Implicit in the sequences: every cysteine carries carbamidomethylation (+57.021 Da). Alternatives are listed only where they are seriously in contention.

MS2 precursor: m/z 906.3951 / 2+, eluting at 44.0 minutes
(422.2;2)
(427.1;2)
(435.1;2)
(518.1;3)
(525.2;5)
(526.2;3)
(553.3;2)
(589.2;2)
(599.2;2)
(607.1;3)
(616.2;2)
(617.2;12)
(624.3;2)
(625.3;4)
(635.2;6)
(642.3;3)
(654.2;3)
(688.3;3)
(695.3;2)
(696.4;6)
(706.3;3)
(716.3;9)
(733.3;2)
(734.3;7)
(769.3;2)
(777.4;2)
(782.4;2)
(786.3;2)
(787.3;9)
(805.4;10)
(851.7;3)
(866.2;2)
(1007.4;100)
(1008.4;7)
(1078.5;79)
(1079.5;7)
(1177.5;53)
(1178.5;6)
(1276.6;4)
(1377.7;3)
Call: no reliable match
Observed mass: 1810.776 Da

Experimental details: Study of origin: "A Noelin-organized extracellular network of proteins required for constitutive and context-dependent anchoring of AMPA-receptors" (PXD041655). The study covers Mus musculus and Rattus norvegicus. Conditions of this sample: method: Orbitrap Elite, nanoLC-MS/MS, CID top-10, positive; genotype: wild type; treatment: affinity purification with anti-His-tag antibody. The digest was prepared with trypsin. Peptides were fragmented with CID. The fragment scans are low resolution (about ±0.5 m/z).